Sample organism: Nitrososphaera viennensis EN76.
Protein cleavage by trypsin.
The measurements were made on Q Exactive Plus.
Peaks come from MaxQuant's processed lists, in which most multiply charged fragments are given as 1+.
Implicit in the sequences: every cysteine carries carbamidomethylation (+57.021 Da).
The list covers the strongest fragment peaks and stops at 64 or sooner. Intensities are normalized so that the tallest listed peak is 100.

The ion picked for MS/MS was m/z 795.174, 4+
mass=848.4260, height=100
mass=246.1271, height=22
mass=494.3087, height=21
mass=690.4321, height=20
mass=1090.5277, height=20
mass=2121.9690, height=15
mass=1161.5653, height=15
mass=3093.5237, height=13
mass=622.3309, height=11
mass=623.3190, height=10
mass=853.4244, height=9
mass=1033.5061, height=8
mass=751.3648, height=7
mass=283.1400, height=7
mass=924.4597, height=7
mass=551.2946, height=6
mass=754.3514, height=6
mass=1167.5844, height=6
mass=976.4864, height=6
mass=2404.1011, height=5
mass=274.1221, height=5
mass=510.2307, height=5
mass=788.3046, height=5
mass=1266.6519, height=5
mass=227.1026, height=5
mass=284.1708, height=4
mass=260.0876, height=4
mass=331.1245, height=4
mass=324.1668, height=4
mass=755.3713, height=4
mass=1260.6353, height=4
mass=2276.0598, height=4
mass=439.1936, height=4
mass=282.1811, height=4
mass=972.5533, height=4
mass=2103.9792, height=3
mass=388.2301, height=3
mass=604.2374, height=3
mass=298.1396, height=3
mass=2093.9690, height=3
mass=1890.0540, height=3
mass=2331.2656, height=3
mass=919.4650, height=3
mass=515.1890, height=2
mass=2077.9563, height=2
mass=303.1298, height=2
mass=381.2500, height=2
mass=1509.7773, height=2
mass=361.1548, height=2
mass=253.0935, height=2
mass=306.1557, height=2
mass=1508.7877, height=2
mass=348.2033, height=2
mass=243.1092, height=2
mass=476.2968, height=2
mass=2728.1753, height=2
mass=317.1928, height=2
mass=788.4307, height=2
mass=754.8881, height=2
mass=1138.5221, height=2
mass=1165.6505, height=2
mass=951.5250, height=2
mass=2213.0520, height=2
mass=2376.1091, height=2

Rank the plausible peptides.
SVHDALMVAKDVLEKPAIVAGGGAPEAYAAAR, probability 0.99

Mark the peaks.
m/z 227.1026: int(PE)
m/z 243.1092: int(AGGG)
m/z 253.0935: int(HD)
m/z 282.1811: int(PAI)
m/z 283.1400: int(GGAP)
m/z 298.1396: int(APE)
m/z 306.1557: b3-H2O
m/z 317.1928: y3
m/z 324.1668: b3
m/z 381.2500: int(PAIV)
m/z 388.2301: y4
m/z 439.1936: b4
m/z 510.2307: b5
m/z 551.2946: y5
m/z 622.3309: y6
m/z 623.3190: b6
m/z 754.3514: b7
m/z 754.8881: b14^2+
m/z 848.4260: y8
m/z 853.4244: b8
m/z 919.4650: y9
m/z 924.4597: b9
m/z 976.4864: y10
m/z 1033.5061: y11
m/z 1090.5277: y12
m/z 1161.5653: y13
m/z 1167.5844: b11
m/z 1260.6353: y14
m/z 1266.6519: b12
m/z 1508.7877: b14

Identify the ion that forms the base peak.
The ion y8 gives the peak at m/z 848.4260; it corresponds to the last 8 residues (PEAYAAAR), charge 1+.

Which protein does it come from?
Archaeal thermosome (thsA, A0A060HVX6), residues 394 to 425.

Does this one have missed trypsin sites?
1, on the C-terminal side of K10.